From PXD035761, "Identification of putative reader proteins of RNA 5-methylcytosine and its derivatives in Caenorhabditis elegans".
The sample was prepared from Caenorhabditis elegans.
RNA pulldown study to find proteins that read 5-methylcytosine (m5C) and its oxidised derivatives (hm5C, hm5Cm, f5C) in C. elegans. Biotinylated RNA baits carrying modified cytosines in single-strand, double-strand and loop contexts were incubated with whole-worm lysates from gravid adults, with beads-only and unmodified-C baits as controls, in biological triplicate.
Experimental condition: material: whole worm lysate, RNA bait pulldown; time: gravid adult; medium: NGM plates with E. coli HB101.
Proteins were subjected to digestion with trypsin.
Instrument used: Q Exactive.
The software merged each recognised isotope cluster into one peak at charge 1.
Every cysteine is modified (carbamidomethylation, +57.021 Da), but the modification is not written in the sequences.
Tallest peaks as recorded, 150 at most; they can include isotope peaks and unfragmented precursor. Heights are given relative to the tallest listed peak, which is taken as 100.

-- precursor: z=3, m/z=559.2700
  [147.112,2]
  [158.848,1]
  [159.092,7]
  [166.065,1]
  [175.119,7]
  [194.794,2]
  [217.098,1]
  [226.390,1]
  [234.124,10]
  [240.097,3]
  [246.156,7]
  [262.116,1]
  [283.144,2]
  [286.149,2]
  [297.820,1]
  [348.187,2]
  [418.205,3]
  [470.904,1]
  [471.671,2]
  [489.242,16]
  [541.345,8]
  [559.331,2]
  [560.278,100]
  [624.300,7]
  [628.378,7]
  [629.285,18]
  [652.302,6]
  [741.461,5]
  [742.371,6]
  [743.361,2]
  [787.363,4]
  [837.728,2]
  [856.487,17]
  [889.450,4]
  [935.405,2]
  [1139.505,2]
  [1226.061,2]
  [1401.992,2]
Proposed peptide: ERVEDLFYFENSK
Confidence: 0.99
Elemental formula: C76H110N18O25; Calculated mass: 1674.7890 Da; Precursor mass error: -0.5 ppm; Intensity explained: 17%; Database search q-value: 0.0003; Protein match: Cyclin-dependent kinase 8 (cdk-8, P90866); Residues: 18-30; Measured neutral mass: 1674.788 Da
Assignments: 147.112 y1, 286.149 b2, 348.187 y3, 624.300 y5, 629.285 b5, 742.371 b6, 787.363 y6, 889.450 b7